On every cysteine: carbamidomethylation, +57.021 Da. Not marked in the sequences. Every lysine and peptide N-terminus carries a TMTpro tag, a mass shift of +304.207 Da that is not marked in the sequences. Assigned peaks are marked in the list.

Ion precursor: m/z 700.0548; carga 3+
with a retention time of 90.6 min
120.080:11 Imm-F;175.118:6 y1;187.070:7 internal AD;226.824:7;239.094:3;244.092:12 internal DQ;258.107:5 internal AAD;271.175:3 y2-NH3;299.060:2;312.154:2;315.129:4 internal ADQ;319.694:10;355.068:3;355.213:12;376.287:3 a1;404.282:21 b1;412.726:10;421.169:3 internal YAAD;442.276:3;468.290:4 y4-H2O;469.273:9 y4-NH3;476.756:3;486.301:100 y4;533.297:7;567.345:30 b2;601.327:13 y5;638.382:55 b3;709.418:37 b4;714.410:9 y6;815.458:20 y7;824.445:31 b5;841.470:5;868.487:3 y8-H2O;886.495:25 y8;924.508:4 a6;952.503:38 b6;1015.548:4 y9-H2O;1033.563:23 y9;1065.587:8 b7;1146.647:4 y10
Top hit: VYAADQLFATLDPTLR (firm)
Mods: only the fixed ones
Theoretical neutral mass: 2097.1431 Da
Error: -0.3 ppm
Explained intensity: 88%
Bonds covered: 13 of 15
Precursor neutral mass: 2097.143 Da
Stretches of unproven order: P13-L15

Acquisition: The peptides result from digestion with trypsin. Instrument: Orbitrap Fusion Lumos.